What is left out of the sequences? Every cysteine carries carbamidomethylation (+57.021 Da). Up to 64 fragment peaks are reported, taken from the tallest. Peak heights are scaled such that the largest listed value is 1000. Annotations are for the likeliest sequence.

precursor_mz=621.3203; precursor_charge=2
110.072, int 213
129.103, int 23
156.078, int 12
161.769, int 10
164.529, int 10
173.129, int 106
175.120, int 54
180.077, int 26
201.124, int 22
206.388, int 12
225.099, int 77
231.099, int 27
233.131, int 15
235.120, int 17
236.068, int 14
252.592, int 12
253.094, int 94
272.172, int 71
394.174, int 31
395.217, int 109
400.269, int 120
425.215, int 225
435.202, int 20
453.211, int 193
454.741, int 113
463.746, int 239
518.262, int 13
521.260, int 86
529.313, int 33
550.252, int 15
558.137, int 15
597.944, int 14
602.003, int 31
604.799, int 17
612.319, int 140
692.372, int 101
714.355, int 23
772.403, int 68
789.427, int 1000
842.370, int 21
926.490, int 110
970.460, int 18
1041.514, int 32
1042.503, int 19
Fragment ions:
- y1 +R, 175.120
- y2 +P, 272.172
- y3 +K, 400.269
- y4 +E, 529.313
- y5 +Y, 692.372
- y6 +P, 789.427
- y6^2, 395.217
- y7 +H, 926.490
- y7^2, 463.746
- y8 +D, 1041.514
- y8^2, 521.260
- b2 +SL, 201.124
- b4 +DH, 453.211
- b7 +PYE, 842.370
- b8 +K, 970.460
- y6-NH3, 772.403
- y7-H2O^2, 454.741
- b4-H2O, 435.202
- a2, 173.129
- a4, 425.215
- parent-H2O^2, 612.319
- DH-CO internal, 225.099
- HP internal, 235.120
- DH internal, 253.094
- PYEK internal, 518.262
- immonium H, 110.072
Proposed sequence: SLDHPYEKPR
Certainty: confident, 99%
Mods: none | Calculated mass: 1240.6200 Da | Precursor mass error: +4.8 ppm | Matched intensity: 91% | Organism: Homo sapiens | Neutral mass: 1240.626 Da | Order not shown by the fragments: S1-L2

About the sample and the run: Sample origin: Homo sapiens. The peptide ions were fragmented by HCD.